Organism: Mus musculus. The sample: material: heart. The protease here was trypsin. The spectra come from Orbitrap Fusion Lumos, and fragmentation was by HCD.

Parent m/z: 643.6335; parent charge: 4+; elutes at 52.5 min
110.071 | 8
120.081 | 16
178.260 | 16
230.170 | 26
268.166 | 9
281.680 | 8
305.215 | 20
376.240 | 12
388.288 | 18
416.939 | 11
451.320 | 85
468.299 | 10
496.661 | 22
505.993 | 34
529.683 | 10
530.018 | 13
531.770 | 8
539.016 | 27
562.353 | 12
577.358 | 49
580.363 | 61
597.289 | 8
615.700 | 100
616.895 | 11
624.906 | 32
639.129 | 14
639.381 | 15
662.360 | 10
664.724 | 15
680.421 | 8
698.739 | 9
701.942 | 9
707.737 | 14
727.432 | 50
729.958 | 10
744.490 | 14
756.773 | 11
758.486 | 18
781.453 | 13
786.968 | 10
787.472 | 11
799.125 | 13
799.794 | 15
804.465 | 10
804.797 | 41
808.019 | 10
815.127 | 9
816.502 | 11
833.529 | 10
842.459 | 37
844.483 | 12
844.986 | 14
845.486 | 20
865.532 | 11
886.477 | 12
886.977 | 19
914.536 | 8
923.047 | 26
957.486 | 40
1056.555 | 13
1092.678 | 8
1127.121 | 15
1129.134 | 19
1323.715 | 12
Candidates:
#1 [TMTpro]-RANVAK[TMTpro]PGLVDDFEK[TMTpro], probability 99%
Explained intensity: 64%
Cleavages seen: 9 of 14
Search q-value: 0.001
Source protein: ATP synthase peripheral stalk subunit d, mitochondrial (Atp5pd, Q9DCX2)
Residues: 58-72
Organism: Mus musculus
Peptide ends: one end was not made by the enzyme
Peak assignments: b12^3 615.700; y1 451.320; y2 580.363; y3 727.432; b11^3 577.358; y5 957.486; y4 842.459; b9^3 505.993; b6^2 624.906; b10^3 539.016; b12^2 923.047; cleaved tag 305.215; b9^2 758.486; imm. F 120.081; b13^3 664.724; parent-17^4 639.381; parent-18^4 639.129; b14^3 707.737; y6 1056.555; y9 1323.715; y2-18 562.353; b6^3 416.939; b11^2 865.532; b5 816.502; y9^2 662.360; b10^2 808.019; b8^3 468.299; b8^2 701.942; int(PGL) 268.166; b12-17^2 914.536; int(PGLVDD) 597.289; y2-18^2 281.680